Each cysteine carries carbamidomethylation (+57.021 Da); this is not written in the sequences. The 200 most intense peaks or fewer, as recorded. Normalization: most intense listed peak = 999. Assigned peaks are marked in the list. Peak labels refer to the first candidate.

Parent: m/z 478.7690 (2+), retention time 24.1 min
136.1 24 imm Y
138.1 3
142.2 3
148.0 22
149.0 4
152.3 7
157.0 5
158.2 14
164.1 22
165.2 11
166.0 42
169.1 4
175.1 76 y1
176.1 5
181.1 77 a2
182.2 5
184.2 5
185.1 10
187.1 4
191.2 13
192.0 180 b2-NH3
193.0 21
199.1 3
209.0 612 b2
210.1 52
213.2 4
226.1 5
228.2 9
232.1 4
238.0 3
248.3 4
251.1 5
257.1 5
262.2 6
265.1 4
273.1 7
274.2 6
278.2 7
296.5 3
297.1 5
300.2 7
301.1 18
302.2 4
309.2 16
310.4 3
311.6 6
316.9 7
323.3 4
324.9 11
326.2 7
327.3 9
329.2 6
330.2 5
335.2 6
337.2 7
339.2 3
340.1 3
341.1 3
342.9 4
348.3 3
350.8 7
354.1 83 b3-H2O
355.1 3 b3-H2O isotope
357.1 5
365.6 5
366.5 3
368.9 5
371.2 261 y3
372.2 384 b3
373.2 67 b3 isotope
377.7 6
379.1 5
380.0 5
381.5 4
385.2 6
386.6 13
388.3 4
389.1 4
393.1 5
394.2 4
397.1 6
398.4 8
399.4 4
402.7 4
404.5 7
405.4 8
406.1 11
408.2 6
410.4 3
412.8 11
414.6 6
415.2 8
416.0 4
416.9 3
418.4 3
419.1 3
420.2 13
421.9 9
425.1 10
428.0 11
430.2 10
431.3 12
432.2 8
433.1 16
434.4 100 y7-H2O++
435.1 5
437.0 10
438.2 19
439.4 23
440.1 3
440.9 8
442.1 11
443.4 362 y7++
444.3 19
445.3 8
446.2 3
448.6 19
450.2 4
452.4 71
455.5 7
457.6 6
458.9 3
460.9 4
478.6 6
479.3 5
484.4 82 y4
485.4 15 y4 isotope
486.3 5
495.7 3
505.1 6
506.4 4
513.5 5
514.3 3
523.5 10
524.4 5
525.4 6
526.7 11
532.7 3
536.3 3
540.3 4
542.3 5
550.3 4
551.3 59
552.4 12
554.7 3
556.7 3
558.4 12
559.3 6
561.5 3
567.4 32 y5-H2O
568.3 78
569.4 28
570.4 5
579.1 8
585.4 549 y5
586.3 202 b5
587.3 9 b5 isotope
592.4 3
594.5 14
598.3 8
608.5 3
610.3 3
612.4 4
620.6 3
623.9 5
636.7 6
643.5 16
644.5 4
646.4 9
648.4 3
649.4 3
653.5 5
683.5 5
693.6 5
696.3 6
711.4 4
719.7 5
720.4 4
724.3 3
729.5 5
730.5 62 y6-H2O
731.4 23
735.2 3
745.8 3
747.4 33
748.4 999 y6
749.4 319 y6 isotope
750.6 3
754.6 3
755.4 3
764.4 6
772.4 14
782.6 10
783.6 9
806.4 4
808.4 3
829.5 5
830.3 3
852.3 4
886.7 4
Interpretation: AHYTIPVR (confidence 0.99)
Calculated monoisotopic mass: 955.5240 Da; Precursor mass error: -0.5 ppm; Cleavages seen: 6 of 7; From protein: Porin (MXAN_3553, Q1D6H7)

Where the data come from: Experimental condition: organism: Microcoleus autumnalis (Phormidium autumnale); material: cell envelope. Proteins were digested with trypsin. MS2 spectra: CID, acquired on LTQ Orbitrap Elite. Expect fragment mass errors of up to 0.5 m/z.